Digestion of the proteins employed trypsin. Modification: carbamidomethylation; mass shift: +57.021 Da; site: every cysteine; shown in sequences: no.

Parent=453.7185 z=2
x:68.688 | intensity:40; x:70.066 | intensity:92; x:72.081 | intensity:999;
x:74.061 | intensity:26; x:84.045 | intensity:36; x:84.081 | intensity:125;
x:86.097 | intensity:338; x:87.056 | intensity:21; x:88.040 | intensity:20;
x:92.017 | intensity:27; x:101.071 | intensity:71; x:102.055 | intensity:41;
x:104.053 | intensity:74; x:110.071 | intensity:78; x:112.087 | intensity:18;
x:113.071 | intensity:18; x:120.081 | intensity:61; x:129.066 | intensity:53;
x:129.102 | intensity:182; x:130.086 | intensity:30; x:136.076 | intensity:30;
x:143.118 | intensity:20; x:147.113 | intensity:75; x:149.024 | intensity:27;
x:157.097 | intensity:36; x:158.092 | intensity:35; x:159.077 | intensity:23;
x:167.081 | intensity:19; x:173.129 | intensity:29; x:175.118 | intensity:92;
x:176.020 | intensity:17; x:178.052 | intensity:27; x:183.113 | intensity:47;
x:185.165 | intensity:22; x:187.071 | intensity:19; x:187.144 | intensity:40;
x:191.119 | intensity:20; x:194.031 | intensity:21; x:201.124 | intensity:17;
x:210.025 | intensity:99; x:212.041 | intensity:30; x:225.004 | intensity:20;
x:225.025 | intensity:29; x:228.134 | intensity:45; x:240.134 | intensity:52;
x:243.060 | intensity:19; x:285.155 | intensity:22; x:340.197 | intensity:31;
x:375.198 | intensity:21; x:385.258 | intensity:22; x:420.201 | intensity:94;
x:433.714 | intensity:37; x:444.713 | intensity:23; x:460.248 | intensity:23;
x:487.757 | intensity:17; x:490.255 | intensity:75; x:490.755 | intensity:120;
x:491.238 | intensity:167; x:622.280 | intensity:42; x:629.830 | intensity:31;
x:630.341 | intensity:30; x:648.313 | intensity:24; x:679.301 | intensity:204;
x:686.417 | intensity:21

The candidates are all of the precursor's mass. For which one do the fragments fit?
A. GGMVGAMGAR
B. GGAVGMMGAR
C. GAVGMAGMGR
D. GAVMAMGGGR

C
The b and y ions that match come to 1 for A, 3 for B, 8 for C and 4 for D.

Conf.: 0.99
Fragment assignments: 72.081 is V immonium | 101.071 is a2 | 104.053 is M immonium | 112.087 is R-NH3 immonium | 129.066 is b2 | 129.102 is VG-CO internal | 157.097 is VG internal | 158.092 is y1-NH3 | 175.118 is y1 | 228.134 is b3 | 285.155 is b4 | 420.201 is y4 | 444.713 is parent-H2O 2+ | 491.238 is y5 | 622.280 is y6 | 679.301 is y7